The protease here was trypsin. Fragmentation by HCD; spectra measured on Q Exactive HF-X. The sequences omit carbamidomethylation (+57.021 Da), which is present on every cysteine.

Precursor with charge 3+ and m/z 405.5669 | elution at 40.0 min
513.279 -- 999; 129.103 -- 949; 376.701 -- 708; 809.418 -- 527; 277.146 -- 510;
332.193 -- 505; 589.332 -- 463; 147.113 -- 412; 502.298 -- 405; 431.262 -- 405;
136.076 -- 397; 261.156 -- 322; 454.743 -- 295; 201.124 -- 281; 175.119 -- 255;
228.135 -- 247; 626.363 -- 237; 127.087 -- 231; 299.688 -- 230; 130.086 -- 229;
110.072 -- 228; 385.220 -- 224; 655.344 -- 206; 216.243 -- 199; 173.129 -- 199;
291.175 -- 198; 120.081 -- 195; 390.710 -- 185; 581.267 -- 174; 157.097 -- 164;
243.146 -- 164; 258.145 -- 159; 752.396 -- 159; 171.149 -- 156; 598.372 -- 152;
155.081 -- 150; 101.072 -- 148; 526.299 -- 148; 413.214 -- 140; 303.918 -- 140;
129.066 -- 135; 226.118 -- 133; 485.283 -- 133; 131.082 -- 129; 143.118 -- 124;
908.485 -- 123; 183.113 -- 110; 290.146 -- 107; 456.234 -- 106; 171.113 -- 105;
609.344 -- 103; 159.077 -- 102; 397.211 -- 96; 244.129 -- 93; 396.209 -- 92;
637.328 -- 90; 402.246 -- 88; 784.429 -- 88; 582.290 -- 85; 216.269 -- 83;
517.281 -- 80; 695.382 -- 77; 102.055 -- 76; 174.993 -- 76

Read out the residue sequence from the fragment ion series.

The 3+ precursor at m/z 405.5669 corresponds to a neutral mass of 1213.679 Da.

y ladder (C-terminus first), start = water + proton (19.018):
y1 147.113: +128.095 = K
y2 261.156: +114.043 = N
y3 332.193: +71.037 = A
y4 431.262: +99.069 = V
y5 502.298: +71.036 = A
y6 589.332: +87.034 = S
MH+ - last y ion: 625.35 = an unresolved gap

Start at 1.007 (a proton) and follow the b series from the N-terminus:
b ion 385.220: +384.213 = an unresolved gap
b ion 513.279: +128.059 = Q
b ion 626.363: +113.084 = L/I
b ion 784.429: +158.066 = a gap (could be A + S, or G + T, in either order)

The steps fix (384.213 Da)QLSAVANK, where a mass stands for residues that they leave open. Mass does not tell L from I, so L stands for either.

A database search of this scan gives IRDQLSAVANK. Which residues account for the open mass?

IRD accounts for the 384.213 gap (calc. 384.212).
Its calculated mass is 1213.678 Da, and the precursor gives 1213.679.

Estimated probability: 99%
Annotation:
b4 513.279
y1-H2O 129.103
y3 332.193
y6 589.332
y1 147.113
y5 502.298
y4 431.262
y2 261.156
b5 626.363
b2-NH3^2 127.087
y1-NH3 130.086
b3 385.220
y2-H2O 243.146
internal-SAV 258.145
a5 598.372
imm. Q 101.072
a4 485.283
y2^2 131.082
y2-NH3 244.129
b7 784.429
b6-H2O 695.382